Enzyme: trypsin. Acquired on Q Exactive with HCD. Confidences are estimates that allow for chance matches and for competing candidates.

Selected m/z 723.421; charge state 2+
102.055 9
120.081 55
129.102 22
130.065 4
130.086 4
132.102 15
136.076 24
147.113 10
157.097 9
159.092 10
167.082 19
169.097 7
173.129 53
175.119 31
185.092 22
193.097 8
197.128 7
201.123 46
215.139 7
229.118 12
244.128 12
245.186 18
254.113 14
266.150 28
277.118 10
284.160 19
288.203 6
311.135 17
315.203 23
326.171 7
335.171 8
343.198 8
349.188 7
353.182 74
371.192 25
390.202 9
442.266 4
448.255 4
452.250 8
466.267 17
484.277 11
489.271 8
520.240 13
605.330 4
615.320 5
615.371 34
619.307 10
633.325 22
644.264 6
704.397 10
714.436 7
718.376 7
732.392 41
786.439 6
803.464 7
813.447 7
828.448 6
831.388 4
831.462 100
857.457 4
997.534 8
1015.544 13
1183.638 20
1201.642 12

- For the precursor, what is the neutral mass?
  By the relation M = (m/z − 1.00728) × 2, M is 1444.827 Da.

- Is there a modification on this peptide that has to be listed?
  None.

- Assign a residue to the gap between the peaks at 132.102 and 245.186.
  Between the peaks lies a gap of 113.084, matching leucine or isoleucine (L/I), for which the residue mass is 113.084.

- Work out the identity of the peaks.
  * 132.10 = y1
* 245.19 = y2
* 615.37 = y6
* 714.44 = y7
* 244.13 = b2
* 520.24 = b4
* 633.33 = b5
* 732.39 = b6
* 831.46 = b7
* 1015.54 = b9
* 1201.64 = b11
* 813.45 = b7-H2O
* 997.53 = b9-H2O
* 1183.64 = b11-H2O
* 605.33 = a5
* 704.40 = a6
* 803.46 = a7
* 266.15 = internal-VPS-H2O
* 284.16 = internal-VPS
* 371.19 = internal-PSVS
* 390.20 = internal-FEI
* 484.28 = internal-PSVSI
* 489.27 = internal-FEIV
* 102.06 = imm. E
* 120.08 = imm. F

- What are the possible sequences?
  DKFEIVVPSVSIL, 99%

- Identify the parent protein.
  Sulfate ABC transporter, periplasmic sulfate-binding protein (Cthe_2531, A3DIF4, Acetivibrio thermocellus), residues 251 to 263.

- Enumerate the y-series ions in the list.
  y1, y2, y6 and y7.